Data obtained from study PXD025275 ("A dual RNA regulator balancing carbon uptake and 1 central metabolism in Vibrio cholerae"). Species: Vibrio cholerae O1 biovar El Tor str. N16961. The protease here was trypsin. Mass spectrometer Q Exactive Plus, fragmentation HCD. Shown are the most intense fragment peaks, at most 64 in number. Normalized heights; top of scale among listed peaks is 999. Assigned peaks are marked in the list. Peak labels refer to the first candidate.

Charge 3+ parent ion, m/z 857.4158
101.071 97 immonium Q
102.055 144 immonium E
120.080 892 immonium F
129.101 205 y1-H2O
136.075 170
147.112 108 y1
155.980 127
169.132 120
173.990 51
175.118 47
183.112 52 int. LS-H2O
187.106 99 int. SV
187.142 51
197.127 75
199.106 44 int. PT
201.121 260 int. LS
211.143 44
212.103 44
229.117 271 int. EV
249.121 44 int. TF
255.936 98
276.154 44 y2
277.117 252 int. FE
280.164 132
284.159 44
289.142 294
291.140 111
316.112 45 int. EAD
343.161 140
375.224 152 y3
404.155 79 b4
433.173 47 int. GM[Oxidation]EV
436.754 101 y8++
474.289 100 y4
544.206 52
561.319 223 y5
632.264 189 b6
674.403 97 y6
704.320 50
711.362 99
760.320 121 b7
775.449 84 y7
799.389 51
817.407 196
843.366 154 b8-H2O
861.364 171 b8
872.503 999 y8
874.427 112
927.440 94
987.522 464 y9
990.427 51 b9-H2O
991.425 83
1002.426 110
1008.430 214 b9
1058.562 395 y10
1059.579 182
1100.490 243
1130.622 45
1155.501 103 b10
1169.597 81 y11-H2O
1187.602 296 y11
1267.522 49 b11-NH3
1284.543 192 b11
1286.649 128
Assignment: AQGM[Oxidation]EVQTFFEVEADPTLSVVEK [0.99]
Calculated mass: 2569.2258 Da
Mass error: -0.1 ppm
Backbone bonds with an ion: 18 of 22
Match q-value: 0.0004